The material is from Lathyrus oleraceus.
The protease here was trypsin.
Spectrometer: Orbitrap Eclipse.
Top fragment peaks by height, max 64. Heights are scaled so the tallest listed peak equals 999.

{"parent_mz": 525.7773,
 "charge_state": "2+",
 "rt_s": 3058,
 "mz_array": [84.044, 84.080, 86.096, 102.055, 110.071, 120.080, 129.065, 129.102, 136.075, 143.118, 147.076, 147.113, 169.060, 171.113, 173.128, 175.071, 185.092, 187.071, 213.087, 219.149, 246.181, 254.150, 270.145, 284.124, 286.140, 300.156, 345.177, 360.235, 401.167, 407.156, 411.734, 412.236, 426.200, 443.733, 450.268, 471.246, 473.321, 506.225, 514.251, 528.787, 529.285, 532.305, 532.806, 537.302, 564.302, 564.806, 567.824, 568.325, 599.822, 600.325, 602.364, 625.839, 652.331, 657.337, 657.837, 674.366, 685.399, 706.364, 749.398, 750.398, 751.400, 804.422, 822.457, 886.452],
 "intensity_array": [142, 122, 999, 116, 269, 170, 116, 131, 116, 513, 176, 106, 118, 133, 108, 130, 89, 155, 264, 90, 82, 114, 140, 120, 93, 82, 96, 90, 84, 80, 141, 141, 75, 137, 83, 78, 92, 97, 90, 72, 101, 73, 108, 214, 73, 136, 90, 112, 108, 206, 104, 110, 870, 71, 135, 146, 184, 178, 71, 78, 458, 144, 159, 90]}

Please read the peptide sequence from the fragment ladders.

With m/z 525.7773 and charge 2+, the precursor has a neutral mass of 1049.540 Da.

Take water plus a proton (19.018) as the start and read the y series from the C-terminus:
y1 147.113: +128.095 = K
y2 246.181: +99.068 = V
y4 450.268: +204.087 = a gap that fits F + G (order open)
y5 537.302: +87.034 = S
y6 652.331: +115.029 = tentatively D
y7 751.400: +99.069 = V
The gap from the last y ion to the whole peptide (MH+) is 299.15, which corresponds to a gap that fits L/I + W (order open)

From the N-terminus, the b series, with one proton (1.007) as its origin:
b(n) 187.071: +186.064 = a gap that fits W, or A + D, or E + G (order open)
b(n) 300.156: +113.085 = L/I
b(n) 514.251: +214.095 = a gap that fits D + V (order open)

The steps fix [186.064 Da]LV[115.029 Da]S[204.087 Da]VK, where a mass stands for residues that they leave open. Each L may be isoleucine.

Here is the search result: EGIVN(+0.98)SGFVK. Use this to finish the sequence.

EG accounts for the 186.064 gap (calc. 186.064).
N(+0.98) accounts for the 115.029 gap (calc. 115.027).
GF accounts for the 204.087 gap (calc. 204.090).
Its calculated mass is 1049.539 Da, and the precursor gives 1049.540.

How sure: high
Assigned peaks:
immonium E-H2O 84.044
immonium K-NH3 84.080
immonium L/I 86.096
a_1 102.055
immonium F 120.080
y_1-H2O 129.102
y_1 147.113
b_2-H2O 169.060
b_2 187.071
y_2 246.181
b_3 300.156
N(+0.98)SGF internal 407.156
y_4 450.268
b_5 514.251
y_5 537.302
y_6 652.331
y_7 751.400